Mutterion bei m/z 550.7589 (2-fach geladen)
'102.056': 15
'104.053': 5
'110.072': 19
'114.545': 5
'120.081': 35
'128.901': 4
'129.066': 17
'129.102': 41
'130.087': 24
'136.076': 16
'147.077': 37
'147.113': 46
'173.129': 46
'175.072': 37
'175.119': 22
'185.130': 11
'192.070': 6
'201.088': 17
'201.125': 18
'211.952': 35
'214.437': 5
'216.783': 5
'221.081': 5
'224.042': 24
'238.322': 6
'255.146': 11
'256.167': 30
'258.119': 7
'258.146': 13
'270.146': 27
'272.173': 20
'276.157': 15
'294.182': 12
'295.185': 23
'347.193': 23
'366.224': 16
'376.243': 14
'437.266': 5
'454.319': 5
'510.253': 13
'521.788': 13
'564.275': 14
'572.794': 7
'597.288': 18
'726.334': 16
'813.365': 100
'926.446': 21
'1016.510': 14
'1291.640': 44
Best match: SSLSESYAEK (99%)
Modifications: none
Theoretical neutral mass: 1099.5033 Da
Precursor error: -0.1 ppm
Measured neutral mass: 1099.503 Da
Specificity: one end was not made by the enzyme
Residues whose order the peaks leave open: none
Identified fragments:
- 147.113: y1
- 276.157: y2
- 347.193: y3
- 510.253: y4
- 597.288: y5
- 726.334: y6
- 813.365: y7
- 926.446: y8
- 175.072: b2
- 129.102: y1-H2O
- 130.087: y1-NH3
- 258.146: y2-H2O
- 270.146: b3-H2O
- 147.077: a2
- 173.129: internal SL-CO
- 201.088: internal AE
- 201.125: internal SL
- 102.056: Imm-E
- 136.076: Imm-Y

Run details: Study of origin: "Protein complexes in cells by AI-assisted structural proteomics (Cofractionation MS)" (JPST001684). The biological material was derived from Bacillus subtilis subsp. subtilis str. 168. Recorded for this sample: strain: 168. Cleavage enzyme: trypsin. Acquired on Q Exactive.